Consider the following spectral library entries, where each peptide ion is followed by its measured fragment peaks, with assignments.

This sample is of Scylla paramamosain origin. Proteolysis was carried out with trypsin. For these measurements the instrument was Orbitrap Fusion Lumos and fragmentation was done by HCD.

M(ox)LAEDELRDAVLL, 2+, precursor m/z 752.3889
```
102.055 / 9 "immonium E"
110.071 / 100
120.081 / 57
127.087 / 14
129.102 / 15
130.065 / 19
136.076 / 81
141.102 / 11
143.118 / 9
159.092 / 43
169.134 / 50
170.060 / 8
171.113 / 8
173.129 / 12
175.087 / 8
175.119 / 47
178.302 / 32
183.113 / 15
183.149 / 12
185.165 / 9
187.144 / 21
197.128 / 22 "b2-CH4SO"
199.181 / 8
201.123 / 14
215.139 / 14
217.134 / 9
223.155 / 9
233.132 / 86 "a2"
235.119 / 13
240.134 / 11
245.077 / 13
245.186 / 14 "y2"
251.150 / 10
261.127 / 37 "b2"
268.166 / 17 "b3-CH4SO"
275.125 / 8
332.164 / 23 "b3"
369.225 / 13
677.348 / 9
686.419 / 8 "y6"
799.503 / 18 "y7"
829.369 / 28
872.413 / 10
900.398 / 16
928.546 / 23 "y8"
971.479 / 15
999.474 / 12
1025.489 / 18 "b9-CH4SO"
1043.574 / 24 "y9"
1068.533 / 13
1084.566 / 9
1089.490 / 9 "b9"
1096.526 / 20 "b10-CH4SO"
1112.559 / 8
1130.571 / 10
1132.531 / 8 "a10"
1154.603 / 8 "y10-H2O"
1160.523 / 14 "b10"
1167.601 / 40
1172.615 / 29 "y10"
1195.596 / 12 "b11-CH4SO"
1231.601 / 11
1243.653 / 54 "y11"
1366.722 / 12
```
Probability correct: 0.99

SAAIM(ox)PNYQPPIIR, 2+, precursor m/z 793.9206
```
101.071 / 5 "immonium Q"
110.071 / 32
115.087 / 3
120.081 / 12
127.087 / 12
129.066 / 3
129.102 / 11
131.081 / 12 "a2"
136.076 / 16 "immonium Y"
155.081 / 5
157.133 / 10 "AI-CO internal"
158.092 / 6 "y1-NH3"
159.076 / 32 "b2"
159.092 / 3
167.081 / 4
169.134 / 4
175.119 / 24 "y1"
178.300 / 8
178.307 / 8
180.102 / 15
181.097 / 6
183.149 / 14 "PI-CO internal"
185.092 / 9
185.128 / 7 "AI internal"
186.087 / 3
201.123 / 3
211.144 / 10 "PI internal"
212.103 / 20 "b3-H2O"
213.087 / 4
230.113 / 49 "b3"
235.075 / 6
255.145 / 3
261.126 / 4 "IM(ox) internal"
268.129 / 5
271.176 / 5 "y2-NH3"
278.113 / 4 "NY internal"
288.203 / 6 "y2"
306.111 / 5
308.196 / 12 "PPI internal"
310.213 / 3
315.202 / 10 "a4"
330.145 / 4
343.197 / 7 "b4"
375.166 / 13 "PNY internal"
377.148 / 4
392.192 / 5
393.285 / 4
421.281 / 7 "PPII internal"
438.306 / 6
481.314 / 6 "y4-NH3"
498.339 / 7 "y4"
503.224 / 7 "PNYQ internal"
535.360 / 13
578.365 / 35 "y5-NH3"
595.392 / 55 "y5"
706.424 / 4 "y6-NH3"
723.450 / 12 "y6"
886.513 / 13 "y7"
983.527 / 4 "y8-NH3"
1000.557 / 10 "y8"
1080.583 / 5 "y9-NH3"
1097.609 / 100 "y9"
1180.646 / 24 "y10-CH4SO"
1293.729 / 3 "y11-CH4SO"
```
Probability correct: 0.99

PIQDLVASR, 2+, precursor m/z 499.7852
```
101.071 / 9 "immonium Q"
102.055 / 7
110.071 / 65
112.087 / 5 "immonium R-NH3"
120.081 / 31
127.087 / 29
129.102 / 17
130.086 / 5
136.076 / 42
141.102 / 5
144.113 / 5
147.113 / 5
155.081 / 6
156.077 / 6
158.092 / 12 "y1-NH3"
166.086 / 13
171.076 / 5
173.128 / 5
175.119 / 57 "y1"
178.300 / 12
178.307 / 15
182.081 / 6
183.149 / 99 "a2"
185.165 / 8
193.097 / 5
197.128 / 6
201.123 / 8 "DL-CO internal"
211.144 / 22 "b2"
212.103 / 5
229.118 / 5 "DL internal"
240.134 / 5
242.113 / 10
242.150 / 6 "IQ internal"
244.093 / 9 "QD internal"
245.124 / 6 "y2-NH3"
255.145 / 5
262.151 / 6 "y2"
279.134 / 26
288.203 / 8
290.150 / 63
307.176 / 9
316.161 / 7 "y3-NH3"
318.145 / 5
329.149 / 10
333.188 / 16 "y3"
339.202 / 6 "b3"
340.151 / 5
357.177 / 20 "IQD internal"
385.711 / 8 "y7-H2O++"
432.256 / 18 "y4"
454.229 / 7 "b4"
542.350 / 5
545.340 / 61 "y5"
612.383 / 5
613.383 / 8
640.376 / 18
641.380 / 29
660.366 / 41 "y6"
712.453 / 5
770.415 / 15 "y7-H2O"
771.398 / 24 "y7-NH3"
786.410 / 6
788.425 / 100 "y7"
901.509 / 39 "y8"
```
Probability correct: 0.99

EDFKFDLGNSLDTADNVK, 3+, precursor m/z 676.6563
```
102.055 / 7 "a1"
110.071 / 20
120.081 / 60 "immonium F"
129.102 / 73 "y1-H2O"
130.086 / 11 "y1-NH3"
136.076 / 9
147.113 / 21 "y1"
157.061 / 9
172.072 / 10 "GN internal"
173.092 / 9 "TA internal"
173.129 / 31 "SL-CO internal"
175.119 / 8
181.061 / 11
184.072 / 7 "NS-H2O internal"
186.124 / 10
189.087 / 8
199.071 / 23
201.124 / 18 "SL internal"
202.082 / 11 "NS internal"
217.082 / 23 "a2"
227.066 / 15 "b2-H2O"
229.119 / 10 "DL internal"
230.077 / 23 "DN internal"
241.093 / 13
245.077 / 23 "b2"
246.181 / 19 "y2"
263.103 / 14 "DF internal"
270.109 / 19 "DTA-H2O internal"
276.171 / 22 "FK internal"
288.119 / 12 "DTA internal"
301.115 / 22 "ADN internal"
327.167 / 9
343.198 / 13 "y3-NH3"
360.224 / 34 "y3"
372.188 / 9 "LGNS internal"
385.136 / 10
391.198 / 10 "DFK internal"
402.163 / 12 "TADN internal"
403.147 / 15 "DTAD internal"
458.225 / 10 "y4-NH3"
475.251 / 31 "y4"
499.179 / 8
501.230 / 9
502.231 / 9 "b4-H2O"
517.189 / 20
538.266 / 11 "DFKF internal"
546.288 / 35 "y5"
559.252 / 9
561.303 / 8
571.285 / 8
616.256 / 13
631.288 / 12
647.336 / 53 "y6"
649.299 / 23 "b5-H2O"
667.309 / 8 "b5"
744.353 / 21 "y7-H2O"
762.363 / 100 "y7"
764.325 / 47 "b6-H2O"
782.336 / 14 "b6"
875.448 / 19 "y8"
877.409 / 10 "b7-H2O"
934.432 / 9 "b8-H2O"
952.443 / 8 "b8"
962.481 / 10 "y9"
```
Probability correct: 0.99